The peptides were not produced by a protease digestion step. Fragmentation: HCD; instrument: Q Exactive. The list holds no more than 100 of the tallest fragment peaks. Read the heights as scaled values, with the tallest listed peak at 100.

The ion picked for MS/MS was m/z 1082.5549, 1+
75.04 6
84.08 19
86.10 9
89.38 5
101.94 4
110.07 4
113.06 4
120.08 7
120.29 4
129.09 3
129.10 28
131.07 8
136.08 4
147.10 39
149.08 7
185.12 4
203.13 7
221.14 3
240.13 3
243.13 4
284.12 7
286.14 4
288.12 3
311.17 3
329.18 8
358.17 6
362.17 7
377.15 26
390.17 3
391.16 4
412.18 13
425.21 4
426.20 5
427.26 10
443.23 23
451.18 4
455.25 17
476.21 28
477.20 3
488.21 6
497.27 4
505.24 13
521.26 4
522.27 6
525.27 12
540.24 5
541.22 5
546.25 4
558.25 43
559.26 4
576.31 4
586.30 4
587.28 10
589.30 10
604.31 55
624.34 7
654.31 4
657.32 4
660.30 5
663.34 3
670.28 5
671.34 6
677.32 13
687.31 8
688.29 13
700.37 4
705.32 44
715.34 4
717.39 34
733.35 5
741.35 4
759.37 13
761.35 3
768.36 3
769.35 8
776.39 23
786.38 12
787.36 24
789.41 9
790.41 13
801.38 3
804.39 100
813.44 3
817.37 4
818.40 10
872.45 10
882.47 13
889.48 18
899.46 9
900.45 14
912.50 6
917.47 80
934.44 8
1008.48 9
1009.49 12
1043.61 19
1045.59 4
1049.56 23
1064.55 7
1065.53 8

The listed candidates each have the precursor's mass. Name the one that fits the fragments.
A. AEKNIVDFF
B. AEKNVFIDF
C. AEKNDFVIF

C, peptide AEKNDFVIF.

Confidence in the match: 99%
Peaks accounted for: 804.39 [b7]; 917.47 [b8]; 705.32 [b6]; 558.25 [b5]; 476.21 [internal-NDFV]; 377.15 [internal-NDF]; 787.36 [b7-NH3]; 776.39 [a7]; 443.23 [b4]; 84.08 [imm. K-NH3]; 889.48 [a8]; 900.45 [b8-NH3]; 882.47 [y7]; 688.29 [b6-NH3]; 505.24 [internal-KNDF]; 677.32 [a6]; 786.38 [b7-H2O]; 899.46 [b8-H2O]; 86.10 [imm. L/I]; 329.18 [b3]; 1065.53 [precursor-NH3]; 687.31 [b6-H2O]; 1064.55 [precursor-H2O]; 362.17 [internal-DFV]; 120.08 [imm. F]; 540.24 [b5-H2O]; 426.20 [b4-NH3]; 425.21 [b4-H2O]